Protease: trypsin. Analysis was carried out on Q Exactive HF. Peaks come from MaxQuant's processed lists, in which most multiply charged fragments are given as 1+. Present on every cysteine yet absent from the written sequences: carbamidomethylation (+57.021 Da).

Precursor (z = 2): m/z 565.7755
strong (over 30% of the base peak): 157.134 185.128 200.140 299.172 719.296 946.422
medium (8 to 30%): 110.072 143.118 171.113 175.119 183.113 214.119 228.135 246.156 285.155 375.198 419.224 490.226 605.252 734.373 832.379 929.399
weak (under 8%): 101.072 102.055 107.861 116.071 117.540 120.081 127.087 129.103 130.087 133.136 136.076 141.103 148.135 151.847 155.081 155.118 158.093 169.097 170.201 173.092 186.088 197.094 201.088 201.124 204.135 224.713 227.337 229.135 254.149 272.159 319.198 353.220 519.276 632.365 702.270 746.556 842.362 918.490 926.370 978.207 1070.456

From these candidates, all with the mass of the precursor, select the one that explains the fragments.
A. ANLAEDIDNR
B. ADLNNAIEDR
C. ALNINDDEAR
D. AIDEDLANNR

C, namely ALNINDDEAR. b and y ions matched to peaks: 4 for A, 1 for B, 10 for C and 3 for D.

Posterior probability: 99%
Identified fragments:
175.119: y1
246.156: y2
375.198: y3
490.226: y4
605.252: y5
719.296: y6
832.379: y7
946.422: y8
185.128: b2
299.172: b3
158.093: y1-17
702.270: y6-17
929.399: y8-17
157.134: a2
173.092: int EA-28
200.140: int LN-28
201.088: int EA
228.135: int LN
102.055: immonium E